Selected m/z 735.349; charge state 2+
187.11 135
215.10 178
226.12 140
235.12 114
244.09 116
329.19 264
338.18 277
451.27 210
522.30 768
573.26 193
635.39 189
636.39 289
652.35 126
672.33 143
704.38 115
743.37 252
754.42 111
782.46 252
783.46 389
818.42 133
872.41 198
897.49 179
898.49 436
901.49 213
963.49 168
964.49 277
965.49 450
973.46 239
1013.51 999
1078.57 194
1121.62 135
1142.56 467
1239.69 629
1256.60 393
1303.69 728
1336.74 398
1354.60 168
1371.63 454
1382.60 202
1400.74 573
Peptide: VDNEDDFIALYR
Estimated confidence: high
Could also be: none
Mods: none
Backbone bonds with an ion: 7 of 11
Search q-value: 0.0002
From protein: Acetyl-CoA carboxylase, mitochondrial (HFA1, P32874)
Taxon: Saccharomyces cerevisiae
Stretches of unproven order: V1-D2, N3-D5, Y11-R12
Peak identities:
187.11,a2
215.10,b2
338.18,y2
451.27,y3
522.30,y4
635.39,y5
782.46,y6
897.49,y7

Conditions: The sample was prepared from Saccharomyces cerevisiae. Sample conditions: material: affinity pull-down eluate. Proteins were cut into peptides with trypsin. The instrument was Orbitrap Fusion Lumos. Where isotope peaks gave a fragment's charge, it was converted to its singly charged m/z.